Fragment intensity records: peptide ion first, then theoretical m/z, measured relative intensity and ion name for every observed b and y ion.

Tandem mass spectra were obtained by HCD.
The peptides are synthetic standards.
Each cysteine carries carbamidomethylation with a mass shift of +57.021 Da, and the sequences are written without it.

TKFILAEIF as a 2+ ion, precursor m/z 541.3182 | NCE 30
{166.086, 100} y1;
{230.150, 11} b2;
{279.170, 35} y2;
{337.715, 1} b6++;
{377.218, 6} b3;
{402.237, 5} b7++;
{408.213, 2} y3;
{479.250, 1} y4;
{490.302, 14} b4;
{592.334, 1} y5;
{603.386, 13} b5;
{674.424, 15} b6;
{803.466, 80} b7;
{916.550, 21} b8

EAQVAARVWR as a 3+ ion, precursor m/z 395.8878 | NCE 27
{175.119, 5} y1;
{201.087, 1} b2;
{308.688, 2} y4++;
{344.206, 17} y5++;
{361.198, 2} y2;
{379.725, 100} y6++;
{429.259, 72} y7++;
{460.267, 3} y3;
{493.288, 40} y8++;
{528.807, 8} y9++

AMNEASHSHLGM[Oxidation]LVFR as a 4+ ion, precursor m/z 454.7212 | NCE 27
{175.119, 10} y1;
{203.085, 25} b2;
{322.187, 36} y2;
{341.191, 1} y5++;
{404.882, 5} y10+++;
{421.256, 28} y3;
{426.244, 10} y7++;
{433.892, 5} y11+++;
{446.170, 2} b4;
{457.571, 11} y12+++;
{494.773, 8} y8++;
{500.586, 9} y13+++;
{534.340, 25} y4;
{538.289, 14} y9++;
{538.600, 100} y14+++;
{582.280, 46} y15+++;
{606.819, 24} y10++;
{641.769, 13} b12++;
{650.335, 39} y11++;
{681.375, 8} y5;
{685.854, 82} y12++;
{738.397, 32} y6;
{750.375, 30} y13++;
{807.396, 22} y14++;
{851.481, 10} y7;
{988.540, 2} y8;
{1075.572, 6} y9

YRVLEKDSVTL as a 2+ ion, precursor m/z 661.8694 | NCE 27
{132.102, 2} y1;
{233.150, 7} y2;
{320.172, 2} b2;
{419.250, 1} y4;
{452.748, 3} b7++;
{496.264, 1} b8++;
{545.798, 8} b9++;
{596.322, 7} b10++;
{661.367, 31} b5;
{662.372, 100} y6;
{789.462, 4} b6;
{904.499, 5} y8;
{991.521, 1} b8;
{1090.589, 6} b9

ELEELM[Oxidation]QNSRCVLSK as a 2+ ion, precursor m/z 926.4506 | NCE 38
{147.113, 45} y1;
{234.145, 100} y2;
{243.134, 89} b2;
{347.229, 38} y3;
{372.177, 64} b3;
{446.297, 5} y4;
{501.219, 31} b4;
{606.328, 5} y5;
{614.303, 7} b5;
{762.429, 12} y6;
{849.461, 18} y7;
{963.504, 44} y8;
{1091.563, 48} y9;
{1238.598, 13} y10;
{1351.682, 6} y11

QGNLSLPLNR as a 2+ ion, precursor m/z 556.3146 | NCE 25
{175.119, 3} y1;
{186.087, 9} b2;
{289.162, 3} y2;
{300.130, 14} b3;
{402.246, 4} y3;
{406.753, 1} y7++;
{413.214, 9} b4;
{499.299, 100} y4;
{500.246, 3} b5;
{612.383, 32} y5;
{613.330, 4} b6;
{699.415, 66} y6;
{812.499, 14} y7;
{926.542, 10} y8;
{983.563, 6} y9

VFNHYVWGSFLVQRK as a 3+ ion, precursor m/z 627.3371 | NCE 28
{147.113, 10} y1;
{247.144, 22} b2;
{265.674, 12} y4++;
{303.214, 7} y2;
{322.216, 21} y5++;
{361.187, 6} b3;
{395.750, 28} y6++;
{431.272, 48} y3;
{439.266, 16} y7++;
{467.777, 21} y8++;
{473.732, 7} b7++;
{498.246, 10} b4;
{502.243, 12} b8++;
{530.341, 100} y4;
{545.759, 9} b9++;
{560.817, 25} y9++;
{619.293, 13} b10++;
{643.425, 76} y5;
{661.309, 22} b5;
{675.835, 4} b11++;
{691.883, 34} y11++;
{790.493, 30} y6;
{817.434, 61} y13++;
{867.449, 6} b14++;
{877.525, 13} y7;
{890.968, 19} y14++;
{934.547, 30} y8;
{946.457, 12} b7;
{1003.478, 15} b8;
{1090.510, 21} b9;
{1120.626, 10} y9;
{1237.579, 9} b10;
{1350.663, 3} b11;
{1382.758, 4} y11

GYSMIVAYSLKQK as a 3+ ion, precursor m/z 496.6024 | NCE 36
{147.113, 36} y1;
{221.092, 36} b2;
{275.171, 29} y2;
{308.124, 18} b3;
{383.727, 11} y6++;
{403.266, 43} y3;
{419.245, 14} y7++;
{468.779, 11} y8++;
{516.350, 21} y4;
{603.382, 54} y5;
{766.446, 64} y6;
{837.483, 100} y7;
{936.551, 57} y8;
{1049.635, 18} y9